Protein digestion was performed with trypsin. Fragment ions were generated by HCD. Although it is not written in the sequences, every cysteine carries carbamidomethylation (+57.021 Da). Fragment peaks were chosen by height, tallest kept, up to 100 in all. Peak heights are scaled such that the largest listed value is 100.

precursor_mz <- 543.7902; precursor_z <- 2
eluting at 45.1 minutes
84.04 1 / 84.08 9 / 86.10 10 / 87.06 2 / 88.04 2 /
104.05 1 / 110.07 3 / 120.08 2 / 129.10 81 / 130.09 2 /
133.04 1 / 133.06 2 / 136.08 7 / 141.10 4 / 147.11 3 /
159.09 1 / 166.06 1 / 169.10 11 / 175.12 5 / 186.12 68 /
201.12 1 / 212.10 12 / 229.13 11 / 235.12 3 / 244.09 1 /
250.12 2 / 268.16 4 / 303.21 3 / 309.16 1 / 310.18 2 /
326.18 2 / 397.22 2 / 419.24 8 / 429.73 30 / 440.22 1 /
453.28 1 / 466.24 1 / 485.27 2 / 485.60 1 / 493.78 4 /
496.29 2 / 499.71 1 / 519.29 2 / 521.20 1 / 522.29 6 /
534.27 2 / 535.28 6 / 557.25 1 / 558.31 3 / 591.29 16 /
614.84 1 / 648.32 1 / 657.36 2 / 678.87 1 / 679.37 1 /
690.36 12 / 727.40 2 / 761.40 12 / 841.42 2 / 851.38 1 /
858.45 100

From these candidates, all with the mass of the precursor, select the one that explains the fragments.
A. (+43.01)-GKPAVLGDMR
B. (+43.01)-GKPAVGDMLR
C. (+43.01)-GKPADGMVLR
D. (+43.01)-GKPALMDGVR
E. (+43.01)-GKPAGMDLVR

The answer is B.

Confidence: 99%
Marked peaks: y1 = 175.12, y3 = 419.24, y4 = 534.27, y5 = 591.29, y6 = 690.36, y7 = 761.40, y8 = 858.45, y8 2+ = 429.73, y9 2+ = 493.78, b2 = 229.13, b3 = 326.18, b4 = 397.22, b5 = 496.29, y8-NH3 = 841.42, b2-NH3 = 212.10, b3-NH3 = 309.16, prec-NH3 2+ = 535.28, int(PA-CO) = 141.10, int(PA) = 169.10, int(PAV) = 268.16, int(PAVGD) = 440.22, K-NH3 immonium = 84.08, L/I immonium = 86.10, D immonium = 88.04, M immonium = 104.05